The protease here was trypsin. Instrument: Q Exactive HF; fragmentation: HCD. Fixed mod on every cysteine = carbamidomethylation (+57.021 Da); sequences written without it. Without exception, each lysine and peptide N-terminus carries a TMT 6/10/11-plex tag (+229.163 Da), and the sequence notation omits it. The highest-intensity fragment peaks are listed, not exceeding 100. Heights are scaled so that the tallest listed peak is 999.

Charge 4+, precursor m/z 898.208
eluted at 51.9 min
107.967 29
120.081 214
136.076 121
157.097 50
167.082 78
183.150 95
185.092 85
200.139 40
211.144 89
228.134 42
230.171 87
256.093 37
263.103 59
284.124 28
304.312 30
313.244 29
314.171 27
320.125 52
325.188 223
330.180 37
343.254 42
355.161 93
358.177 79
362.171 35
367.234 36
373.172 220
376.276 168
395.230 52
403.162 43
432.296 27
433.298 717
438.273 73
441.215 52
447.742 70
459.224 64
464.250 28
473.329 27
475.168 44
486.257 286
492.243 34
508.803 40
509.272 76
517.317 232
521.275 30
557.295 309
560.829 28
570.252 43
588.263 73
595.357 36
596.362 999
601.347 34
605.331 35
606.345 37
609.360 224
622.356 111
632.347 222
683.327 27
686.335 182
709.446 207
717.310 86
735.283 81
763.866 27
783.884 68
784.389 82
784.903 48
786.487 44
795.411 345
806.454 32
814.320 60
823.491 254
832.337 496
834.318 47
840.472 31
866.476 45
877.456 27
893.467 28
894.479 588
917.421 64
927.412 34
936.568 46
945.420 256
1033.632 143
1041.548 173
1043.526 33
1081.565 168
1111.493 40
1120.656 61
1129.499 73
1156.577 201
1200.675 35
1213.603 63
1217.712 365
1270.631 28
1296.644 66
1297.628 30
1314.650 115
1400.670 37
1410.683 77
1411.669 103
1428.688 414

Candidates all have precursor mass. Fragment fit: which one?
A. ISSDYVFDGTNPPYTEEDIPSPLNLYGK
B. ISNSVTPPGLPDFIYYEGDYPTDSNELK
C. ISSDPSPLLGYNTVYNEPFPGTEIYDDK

Option A: ISSDYVFDGTNPPYTEEDIPSPLNLYGK.

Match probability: 99%
Interpreted peaks: 120.081 = immonium F; 136.076 = immonium Y; 157.097 = internal PS-CO; 167.082 = internal PS-H2O; 183.150 = internal IP-CO; 185.092 = internal PS; 200.139 = internal LN-CO; 211.144 = internal IP; 228.134 = internal LN; 230.171 = whole tag; 263.103 = internal FD; 320.125 = internal FDG; 325.188 = internal PLN; 343.254 = b_1; 358.177 = internal PPY; 362.171 = internal VFD; 376.276 = y_1; 395.230 = internal IPSP; 433.298 = y_2; 438.273 = internal PLNL; 459.224 = internal PPYT; 475.168 = internal TEED; 508.803 = y_7-NH3(2+); 509.272 = internal PSPLN; 517.317 = b_3; 560.829 = y_8(2+); 596.362 = y_3; 609.360 = y_9(2+); 622.356 = internal PSPLNL; 632.347 = b_4; 709.446 = y_4; 717.310 = internal PPYTEE; 735.283 = internal PYTEED; 795.411 = b_5; 806.454 = y_5-NH3; 823.491 = y_5; 894.479 = b_6; 936.568 = y_6; 1033.632 = y_7; 1041.548 = b_7; 1081.565 = y_17(2+); 1120.656 = y_8; 1156.577 = b_8; 1200.675 = y_9-NH3; 1213.603 = b_9; 1217.712 = y_9; 1296.644 = b_10-H2O; 1314.650 = b_10; 1410.683 = b_11-H2O; 1411.669 = b_11-NH3; 1428.688 = b_11